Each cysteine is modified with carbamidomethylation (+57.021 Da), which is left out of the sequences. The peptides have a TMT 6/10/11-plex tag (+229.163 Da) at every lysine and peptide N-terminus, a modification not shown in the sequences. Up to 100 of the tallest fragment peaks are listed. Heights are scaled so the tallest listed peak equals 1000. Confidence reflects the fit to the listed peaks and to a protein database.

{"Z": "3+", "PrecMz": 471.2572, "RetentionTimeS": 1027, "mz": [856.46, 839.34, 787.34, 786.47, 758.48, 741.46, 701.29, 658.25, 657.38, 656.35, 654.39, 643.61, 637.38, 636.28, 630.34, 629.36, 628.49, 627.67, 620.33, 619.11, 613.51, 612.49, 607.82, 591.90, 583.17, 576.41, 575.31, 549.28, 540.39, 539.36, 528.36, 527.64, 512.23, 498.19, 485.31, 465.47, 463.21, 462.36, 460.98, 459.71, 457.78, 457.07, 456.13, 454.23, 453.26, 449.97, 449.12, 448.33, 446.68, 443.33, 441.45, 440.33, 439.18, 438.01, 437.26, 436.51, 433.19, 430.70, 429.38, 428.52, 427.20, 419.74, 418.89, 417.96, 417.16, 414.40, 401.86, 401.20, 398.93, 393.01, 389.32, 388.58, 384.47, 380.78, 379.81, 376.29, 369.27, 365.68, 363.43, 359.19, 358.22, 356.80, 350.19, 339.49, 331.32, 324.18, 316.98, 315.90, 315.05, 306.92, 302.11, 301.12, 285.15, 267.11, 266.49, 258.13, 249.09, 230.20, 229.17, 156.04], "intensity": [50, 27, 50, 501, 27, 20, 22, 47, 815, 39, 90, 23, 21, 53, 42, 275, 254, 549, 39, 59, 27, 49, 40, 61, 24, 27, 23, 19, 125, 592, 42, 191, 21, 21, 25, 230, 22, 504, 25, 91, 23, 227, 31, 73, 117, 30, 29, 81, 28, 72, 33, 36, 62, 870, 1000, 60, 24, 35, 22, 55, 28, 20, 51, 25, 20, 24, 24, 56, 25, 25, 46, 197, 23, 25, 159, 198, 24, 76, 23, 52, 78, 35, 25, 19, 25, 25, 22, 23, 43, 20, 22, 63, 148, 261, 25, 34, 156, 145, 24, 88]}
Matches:
- ERNEDYK (secure)
Backbone bonds with an ion: 5 of 6
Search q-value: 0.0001
Source protein: Synaptojanin-2 (SYNJ2, O15056)
Residues: 695-701
Protein's organism: Homo sapiens
Observed mass: 1410.750 Da
Peaks accounted for: y1 at 376.29, y2 at 539.36, y3 at 654.39, y6++ at 527.64, b3 at 629.36, b4 at 758.48, b4++ at 379.81, b5++ at 437.26, p-H2O+++ at 465.47, y2 M+1 at 540.39, b3 M+1 at 630.34

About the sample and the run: The sample was sourced from Homo sapiens. Recorded for this sample: fraction: 5. The digesting enzyme was trypsin. The mass spectrometer used was Orbitrap Fusion Lumos, with CID as the fragmentation method. MS2 resolution: low (0.5 m/z tolerance).